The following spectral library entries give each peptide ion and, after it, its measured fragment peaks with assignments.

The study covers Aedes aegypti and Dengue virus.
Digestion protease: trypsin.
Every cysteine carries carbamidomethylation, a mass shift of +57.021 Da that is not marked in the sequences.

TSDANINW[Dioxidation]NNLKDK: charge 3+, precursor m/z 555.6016
115.050 8
115.087 10
116.070 48
120.081 27
129.102 100 y1-H2O
130.065 16
130.086 33 y1-NH3
131.081 42
133.043 12
136.075 18
141.065 11
143.081 39
145.060 9
146.059 11
147.112 48 y1
155.117 11
157.060 13
158.092 8
159.076 59
159.091 12 immonium W
161.091 98 a2
162.055 8
169.060 11
169.097 10
169.133 9
171.076 28 b2-H2O
174.054 13
175.071 9
175.086 7
175.118 46
183.112 13
183.148 12
185.055 27
185.163 8
186.087 33
187.071 31
189.086 44 b2
191.081 12
197.128 7
200.139 45
201.065 25
201.123 8
203.065 33
204.134 11
216.096 12
226.116 13
228.133 22
229.094 11
231.060 10
244.128 13 y2-H2O
253.093 9
254.149 7
261.971 9
262.139 57 y2
274.101 9 internal SDA
279.097 7
286.102 29 b3-H2O
301.113 43 internal DAN
304.112 28 b3
312.177 9
315.108 10
333.118 7
342.175 14 internal NIN
372.223 11 y3-H2O
384.223 21
386.206 7
388.145 16 internal SDAN
390.234 30 y3
414.199 7 internal DANI
425.260 11
448.221 35
450.220 7
471.183 9 b5-H2O
472.164 10 b5-NH3
489.189 13 b5
498.244 9
503.317 19 y4
532.260 7 y8++
547.772 7
602.272 8 b6
617.359 19 y5
621.382 25
646.315 9
688.336 13
690.357 9
714.382 14 y6-NH3
731.402 39 y6
768.342 8
783.401 10
850.382 7
879.468 8
898.474 8
914.445 8
915.461 8
931.459 12 y7-H2O
949.470 11 y7
1045.498 10 y8-H2O
1046.488 14 y8-NH3
1063.516 36 y8
1176.596 9 y9
Confidence in the match: 90%